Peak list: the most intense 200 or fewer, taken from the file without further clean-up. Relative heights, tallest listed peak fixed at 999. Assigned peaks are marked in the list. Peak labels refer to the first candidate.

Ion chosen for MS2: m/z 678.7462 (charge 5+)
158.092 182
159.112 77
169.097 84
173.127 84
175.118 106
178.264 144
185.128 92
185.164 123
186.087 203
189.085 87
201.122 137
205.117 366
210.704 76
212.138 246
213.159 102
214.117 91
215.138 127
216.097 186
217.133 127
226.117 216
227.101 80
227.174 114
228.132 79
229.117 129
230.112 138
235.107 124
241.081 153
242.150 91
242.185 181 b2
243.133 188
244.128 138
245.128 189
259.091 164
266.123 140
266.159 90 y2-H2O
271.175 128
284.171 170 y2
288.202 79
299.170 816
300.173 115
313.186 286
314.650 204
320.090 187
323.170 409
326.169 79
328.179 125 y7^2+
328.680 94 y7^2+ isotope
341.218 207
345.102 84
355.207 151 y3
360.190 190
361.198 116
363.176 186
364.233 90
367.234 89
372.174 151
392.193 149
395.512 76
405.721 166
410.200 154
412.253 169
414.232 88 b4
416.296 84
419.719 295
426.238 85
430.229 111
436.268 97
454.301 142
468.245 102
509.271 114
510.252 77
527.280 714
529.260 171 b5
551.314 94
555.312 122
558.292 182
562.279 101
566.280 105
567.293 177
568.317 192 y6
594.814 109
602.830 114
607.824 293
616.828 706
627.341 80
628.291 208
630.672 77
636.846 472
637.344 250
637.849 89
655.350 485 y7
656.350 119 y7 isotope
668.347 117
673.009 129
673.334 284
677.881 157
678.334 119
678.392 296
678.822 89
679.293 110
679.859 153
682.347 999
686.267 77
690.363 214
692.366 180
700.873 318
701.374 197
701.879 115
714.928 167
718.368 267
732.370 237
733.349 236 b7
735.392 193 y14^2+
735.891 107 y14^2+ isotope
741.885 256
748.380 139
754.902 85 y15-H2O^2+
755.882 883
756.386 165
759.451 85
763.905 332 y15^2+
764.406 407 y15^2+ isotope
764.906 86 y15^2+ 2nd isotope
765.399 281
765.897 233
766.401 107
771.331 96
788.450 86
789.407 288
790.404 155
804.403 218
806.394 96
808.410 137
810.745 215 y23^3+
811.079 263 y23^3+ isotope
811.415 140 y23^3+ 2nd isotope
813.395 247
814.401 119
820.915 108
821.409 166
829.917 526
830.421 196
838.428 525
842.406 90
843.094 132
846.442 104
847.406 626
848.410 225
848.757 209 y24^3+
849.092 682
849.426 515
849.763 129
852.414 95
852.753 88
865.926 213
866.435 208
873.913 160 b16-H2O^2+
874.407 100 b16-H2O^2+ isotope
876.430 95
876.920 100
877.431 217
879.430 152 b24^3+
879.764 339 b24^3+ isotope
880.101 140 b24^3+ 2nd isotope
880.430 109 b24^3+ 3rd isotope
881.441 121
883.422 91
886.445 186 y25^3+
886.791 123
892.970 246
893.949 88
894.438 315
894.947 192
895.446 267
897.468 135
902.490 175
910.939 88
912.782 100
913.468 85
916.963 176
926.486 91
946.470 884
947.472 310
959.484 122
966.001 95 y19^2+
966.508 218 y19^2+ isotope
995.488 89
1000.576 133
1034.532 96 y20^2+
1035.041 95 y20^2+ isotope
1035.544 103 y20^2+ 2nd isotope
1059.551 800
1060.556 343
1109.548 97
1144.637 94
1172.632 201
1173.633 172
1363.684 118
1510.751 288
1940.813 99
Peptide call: IKGDN[+0.9840]FGLNAQYHFGTVGDALRPYVSGGVAHK
Reliability: about even
Also possible: none found

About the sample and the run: The digesting enzyme was trypsin. Spectra were acquired by HCD fragmentation; the instrument was Orbitrap Fusion Lumos.